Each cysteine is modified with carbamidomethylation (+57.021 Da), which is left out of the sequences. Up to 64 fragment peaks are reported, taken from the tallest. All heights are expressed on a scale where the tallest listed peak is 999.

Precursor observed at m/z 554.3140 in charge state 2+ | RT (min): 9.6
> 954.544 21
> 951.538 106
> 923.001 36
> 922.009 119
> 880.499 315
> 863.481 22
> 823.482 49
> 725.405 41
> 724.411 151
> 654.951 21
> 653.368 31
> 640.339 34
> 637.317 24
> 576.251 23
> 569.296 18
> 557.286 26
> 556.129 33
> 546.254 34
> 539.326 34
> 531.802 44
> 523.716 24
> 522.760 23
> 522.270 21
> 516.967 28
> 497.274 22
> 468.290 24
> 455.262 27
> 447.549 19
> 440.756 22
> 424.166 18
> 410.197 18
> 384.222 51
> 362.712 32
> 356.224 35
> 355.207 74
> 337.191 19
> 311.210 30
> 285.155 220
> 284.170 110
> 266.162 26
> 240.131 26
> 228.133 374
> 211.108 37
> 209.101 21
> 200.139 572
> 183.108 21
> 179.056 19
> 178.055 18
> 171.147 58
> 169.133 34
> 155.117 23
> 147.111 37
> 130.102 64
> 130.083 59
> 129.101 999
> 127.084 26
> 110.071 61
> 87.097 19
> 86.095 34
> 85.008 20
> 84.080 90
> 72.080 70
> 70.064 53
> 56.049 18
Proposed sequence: GVAGVANALAHK - 99%
PTMs: none; Chemical formula: C48H82N16O14; Calculated monoisotopic mass: 1106.6196 Da; Error: -5.6 ppm; Bonds covered: 10 of 11; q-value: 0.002; Neutral mass: 1106.613 Da
Matched peaks:
a2: 129.101
a3: 200.139
b3: 228.133
y9: 880.499
b4: 285.155
y7: 724.411
y2: 284.170
y10: 951.538
imm(K-NH3): 84.080
y3: 355.207
imm(V): 72.080
a2 M+1: 130.102
imm(H): 110.071
b5: 384.222
y8: 823.482
y1: 147.111
b8: 640.339
y5: 539.326
imm(L/I): 86.095
y7++: 362.712
y6: 653.368
b6: 455.262
y2-H2O: 266.162
y4: 468.290
y9-NH3: 863.481
y9++: 440.756
internal AH: 209.101
b7: 569.296

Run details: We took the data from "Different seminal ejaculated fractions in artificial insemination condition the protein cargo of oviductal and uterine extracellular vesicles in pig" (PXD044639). Sample origin: Sus scrofa domesticus. Sample conditions: strain: Large White x Landrace crossbred sows; time: day 6 after onset of estrus or insemination; method: Agilent 6550 Q-TOF, reversed-phase C18, positive ESI, auto MS/MS. Enzymatic digestion was performed using trypsin. Frag. method: CID.